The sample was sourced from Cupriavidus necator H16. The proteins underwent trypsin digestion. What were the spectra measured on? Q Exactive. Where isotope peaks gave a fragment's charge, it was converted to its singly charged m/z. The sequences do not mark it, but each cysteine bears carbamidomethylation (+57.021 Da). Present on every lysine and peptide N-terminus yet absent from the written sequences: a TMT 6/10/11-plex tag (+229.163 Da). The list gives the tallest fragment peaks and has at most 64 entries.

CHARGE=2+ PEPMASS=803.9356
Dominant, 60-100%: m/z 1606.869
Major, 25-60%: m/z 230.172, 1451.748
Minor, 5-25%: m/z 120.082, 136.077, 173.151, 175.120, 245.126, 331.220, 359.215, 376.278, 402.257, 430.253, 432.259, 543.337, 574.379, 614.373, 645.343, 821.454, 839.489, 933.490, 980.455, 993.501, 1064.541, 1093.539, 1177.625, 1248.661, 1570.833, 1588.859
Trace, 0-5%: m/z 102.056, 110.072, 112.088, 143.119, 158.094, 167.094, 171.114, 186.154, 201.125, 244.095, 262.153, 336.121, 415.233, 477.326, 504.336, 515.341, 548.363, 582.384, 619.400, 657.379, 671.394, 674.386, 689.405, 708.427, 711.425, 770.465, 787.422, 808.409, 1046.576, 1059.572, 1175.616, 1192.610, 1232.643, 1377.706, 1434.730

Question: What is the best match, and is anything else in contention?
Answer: EAIAGDFLEGLSR, probability 99%

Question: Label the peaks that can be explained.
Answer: 175.120 y(1) | 262.153 y(2) | 432.259 y(4) | 674.386 y(6) | 821.454 y(7) | 993.501 y(9) | 1064.541 y(10) | 1177.625 y(11) | 1248.661 y(12) | 359.215 b(1) | 430.253 b(2) | 543.337 b(3) | 614.373 b(4) | 671.394 b(5) | 933.490 b(7) | 1046.576 b(8) | 1175.616 b(9) | 1232.643 b(10) | 158.094 y(1)-NH3 | 245.126 y(2)-NH3 | 415.233 y(4)-NH3 | 331.220 a(1) | 402.257 a(2) | 515.341 a(3) | 1606.869 precursor | 143.119 int(GL-CO) | 171.114 int(GL) | 201.125 int(LS) | 244.095 int(AGD) | 102.056 Imm-E | 112.088 Imm-R-NH3 | 120.082 Imm-F | 230.172 cleaved tag

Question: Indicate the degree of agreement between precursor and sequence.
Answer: That is an error of +0.1 ppm, since the calculated m/z is 803.9355.

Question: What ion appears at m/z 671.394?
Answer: m/z 671.394 is labelled b(5), which refers to the first 5 residues (EAIAG), charge 1+.

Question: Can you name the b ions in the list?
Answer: b1, b2, b3, b4, b5, b7, b8, b9 and b10.

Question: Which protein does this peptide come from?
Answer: Enoyl-[acyl-carrier-protein] reductase [NADH] (fabI1, Q0K919), residues 98 to 110.